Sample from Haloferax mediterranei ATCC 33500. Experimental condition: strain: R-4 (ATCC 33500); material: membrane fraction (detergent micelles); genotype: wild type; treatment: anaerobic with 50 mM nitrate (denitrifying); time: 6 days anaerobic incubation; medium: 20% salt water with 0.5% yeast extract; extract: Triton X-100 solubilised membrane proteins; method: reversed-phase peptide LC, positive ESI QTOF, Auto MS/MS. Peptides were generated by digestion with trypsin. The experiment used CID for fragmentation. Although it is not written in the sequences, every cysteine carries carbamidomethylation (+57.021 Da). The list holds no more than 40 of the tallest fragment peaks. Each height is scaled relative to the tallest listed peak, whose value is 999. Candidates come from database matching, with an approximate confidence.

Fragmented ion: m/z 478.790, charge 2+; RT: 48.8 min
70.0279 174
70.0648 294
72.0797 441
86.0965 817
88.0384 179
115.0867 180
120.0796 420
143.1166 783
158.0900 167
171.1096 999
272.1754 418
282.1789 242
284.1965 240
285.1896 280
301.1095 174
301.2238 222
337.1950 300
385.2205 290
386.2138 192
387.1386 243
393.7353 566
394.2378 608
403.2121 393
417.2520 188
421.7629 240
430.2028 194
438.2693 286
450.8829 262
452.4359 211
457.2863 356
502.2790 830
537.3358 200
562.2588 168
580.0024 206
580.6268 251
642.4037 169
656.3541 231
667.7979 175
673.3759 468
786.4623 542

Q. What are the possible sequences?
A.
  AVLK[+43.0058]VMPR [fairly high]

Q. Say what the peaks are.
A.
70.0648	imm(P)
72.0797	imm(V)
86.0965	imm(L/I)
143.1166	a2
158.0900	y1-NH3
171.1096	b2
272.1754	y2
284.1965	b3
285.1896	int. LK[+43.0058]
337.1950	y5++
385.2205	y6-NH3++
393.7353	y6++
403.2121	y3
438.2693	b4-NH3
502.2790	y4
537.3358	b5-NH3
656.3541	y5-NH3
673.3759	y5
786.4623	y6